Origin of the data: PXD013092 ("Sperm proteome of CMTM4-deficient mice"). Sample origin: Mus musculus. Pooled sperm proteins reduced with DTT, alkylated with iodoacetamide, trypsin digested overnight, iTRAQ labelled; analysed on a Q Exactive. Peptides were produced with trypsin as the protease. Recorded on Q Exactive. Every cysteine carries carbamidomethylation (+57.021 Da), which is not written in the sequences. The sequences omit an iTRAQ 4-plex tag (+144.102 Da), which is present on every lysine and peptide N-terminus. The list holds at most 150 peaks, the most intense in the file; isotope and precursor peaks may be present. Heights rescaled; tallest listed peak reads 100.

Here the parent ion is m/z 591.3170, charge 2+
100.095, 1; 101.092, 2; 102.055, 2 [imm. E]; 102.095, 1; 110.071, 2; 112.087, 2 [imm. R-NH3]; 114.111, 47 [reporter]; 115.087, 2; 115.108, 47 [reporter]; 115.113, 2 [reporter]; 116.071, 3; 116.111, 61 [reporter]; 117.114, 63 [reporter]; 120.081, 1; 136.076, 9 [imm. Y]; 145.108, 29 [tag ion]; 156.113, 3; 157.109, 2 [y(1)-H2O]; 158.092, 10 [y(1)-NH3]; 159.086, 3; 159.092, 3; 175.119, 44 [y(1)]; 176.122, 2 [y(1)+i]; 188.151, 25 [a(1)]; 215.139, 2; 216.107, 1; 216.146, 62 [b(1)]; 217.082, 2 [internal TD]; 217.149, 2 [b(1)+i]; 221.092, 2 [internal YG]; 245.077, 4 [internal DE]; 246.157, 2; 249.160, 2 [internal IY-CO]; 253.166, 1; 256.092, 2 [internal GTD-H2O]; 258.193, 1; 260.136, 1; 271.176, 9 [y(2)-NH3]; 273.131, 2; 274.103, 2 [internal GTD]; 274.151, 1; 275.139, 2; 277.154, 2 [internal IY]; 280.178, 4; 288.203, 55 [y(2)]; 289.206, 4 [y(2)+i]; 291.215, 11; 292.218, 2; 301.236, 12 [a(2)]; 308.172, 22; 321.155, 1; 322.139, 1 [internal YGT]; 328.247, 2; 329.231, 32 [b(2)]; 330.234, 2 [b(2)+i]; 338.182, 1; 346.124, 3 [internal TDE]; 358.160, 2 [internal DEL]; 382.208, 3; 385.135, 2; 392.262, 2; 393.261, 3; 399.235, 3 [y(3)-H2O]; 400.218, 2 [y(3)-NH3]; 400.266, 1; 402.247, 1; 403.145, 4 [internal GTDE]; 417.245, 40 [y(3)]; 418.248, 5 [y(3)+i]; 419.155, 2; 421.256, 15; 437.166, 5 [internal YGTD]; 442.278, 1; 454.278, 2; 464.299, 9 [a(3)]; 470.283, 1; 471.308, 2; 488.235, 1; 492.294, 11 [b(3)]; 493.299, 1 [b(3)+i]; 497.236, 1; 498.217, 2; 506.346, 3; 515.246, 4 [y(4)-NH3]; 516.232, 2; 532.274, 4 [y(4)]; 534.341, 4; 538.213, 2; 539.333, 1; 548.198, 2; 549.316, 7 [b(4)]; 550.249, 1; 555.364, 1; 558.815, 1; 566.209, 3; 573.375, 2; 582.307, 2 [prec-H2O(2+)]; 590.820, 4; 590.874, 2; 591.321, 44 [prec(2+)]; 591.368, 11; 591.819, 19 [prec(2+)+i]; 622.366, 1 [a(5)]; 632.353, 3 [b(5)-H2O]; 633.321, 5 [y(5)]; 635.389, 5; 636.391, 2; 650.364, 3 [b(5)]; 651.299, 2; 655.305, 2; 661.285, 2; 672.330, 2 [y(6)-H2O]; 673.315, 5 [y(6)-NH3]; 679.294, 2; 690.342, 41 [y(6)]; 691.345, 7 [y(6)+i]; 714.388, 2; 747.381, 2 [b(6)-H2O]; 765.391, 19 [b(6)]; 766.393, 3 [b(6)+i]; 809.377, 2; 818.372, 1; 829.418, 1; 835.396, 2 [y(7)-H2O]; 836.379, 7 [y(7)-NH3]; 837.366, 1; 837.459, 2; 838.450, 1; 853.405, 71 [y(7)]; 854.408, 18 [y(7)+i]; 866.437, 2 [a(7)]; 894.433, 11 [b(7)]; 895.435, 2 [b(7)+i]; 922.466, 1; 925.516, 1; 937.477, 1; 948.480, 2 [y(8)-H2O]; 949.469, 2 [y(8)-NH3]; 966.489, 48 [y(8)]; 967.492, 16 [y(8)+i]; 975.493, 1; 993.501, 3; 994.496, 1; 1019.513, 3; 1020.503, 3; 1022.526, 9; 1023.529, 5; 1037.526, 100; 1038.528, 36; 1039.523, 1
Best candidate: AIYGTDELR [0.99]
Modifications: only the fixed ones
Chemical formula: C49[13C]3H84N13[15N]O17
Monoisotopic mass: 1180.6210 Da
Share of listed intensity explained: 74%
Cleavages seen: 8 of 8
Residues whose order the peaks leave open: none